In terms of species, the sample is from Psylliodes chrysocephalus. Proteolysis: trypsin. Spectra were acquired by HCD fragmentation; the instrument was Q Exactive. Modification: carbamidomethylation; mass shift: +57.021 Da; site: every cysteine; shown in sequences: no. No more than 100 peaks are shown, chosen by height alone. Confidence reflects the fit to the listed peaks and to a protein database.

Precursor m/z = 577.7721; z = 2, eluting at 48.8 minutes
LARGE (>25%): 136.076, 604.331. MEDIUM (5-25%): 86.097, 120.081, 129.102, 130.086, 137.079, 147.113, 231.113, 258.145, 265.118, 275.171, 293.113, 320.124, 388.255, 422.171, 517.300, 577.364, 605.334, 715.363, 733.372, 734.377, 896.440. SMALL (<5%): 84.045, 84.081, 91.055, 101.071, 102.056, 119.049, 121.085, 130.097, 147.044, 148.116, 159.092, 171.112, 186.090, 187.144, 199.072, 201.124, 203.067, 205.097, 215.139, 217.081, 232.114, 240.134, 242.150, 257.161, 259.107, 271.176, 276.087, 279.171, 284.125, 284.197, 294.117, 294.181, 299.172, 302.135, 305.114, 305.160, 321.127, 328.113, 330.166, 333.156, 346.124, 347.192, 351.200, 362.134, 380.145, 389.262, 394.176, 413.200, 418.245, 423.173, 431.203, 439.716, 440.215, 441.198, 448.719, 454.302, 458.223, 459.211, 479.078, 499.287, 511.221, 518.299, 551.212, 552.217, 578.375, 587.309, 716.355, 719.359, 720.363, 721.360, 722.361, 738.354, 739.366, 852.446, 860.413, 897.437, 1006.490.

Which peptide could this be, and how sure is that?
[-17.0265]-QFYESELQK - 99%

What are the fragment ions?
a1 = 84.045, imm(K-17) = 84.081, imm(L/I) = 86.097, imm(Q) = 101.071, imm(E) = 102.056, imm(F) = 120.081, imm(F) 13C = 121.085, y1-18 = 129.102, y1-17 = 130.086, imm(Y) = 136.076, imm(Y) 13C = 137.079, y1 = 147.113, y1 13C = 148.116, internal-ES-18 = 199.072, internal-ES = 217.081, a2 = 231.113, a2 13C = 232.114, internal-LQ = 242.150, y2-18 = 257.161, y2-17 = 258.145, b2 = 259.107, internal-YE-28 = 265.118, y2 = 275.171, internal-YE = 293.113, internal-YE 13C = 294.117, internal-ESE-18 = 328.113, internal-SEL = 330.166, internal-ESE = 346.124, internal-YES-18 = 362.134, internal-YES = 380.145, y3 = 388.255, y3 13C = 389.262, a3 = 394.176, b3 = 422.171, b3 13C = 423.173, y7-18^2 = 439.716, y7-18^2 13C = 440.215, y7^2 = 448.719, internal-SELQ = 458.223, internal-ESEL = 459.211, y4-18 = 499.287, y4 = 517.300, y4 13C = 518.299, b4 = 551.212, b4 13C = 552.217, y5-17 = 587.309, y5 = 604.331, y5 13C = 605.334, y6-18 = 715.363, y6 = 733.372, y6 13C = 734.377, y7 = 896.440, y7 13C = 897.437

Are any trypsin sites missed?
No, none.

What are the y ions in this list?
y1, y2, y3, y4, y5, y6 and y7.

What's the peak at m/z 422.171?
m/z 422.171: b3, the first 3 residues (QFY), charge 1+.

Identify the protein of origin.
Apolipophorin (PSYICH_LOCUS3168, A0A9P0CET2), residues 2489 to 2497.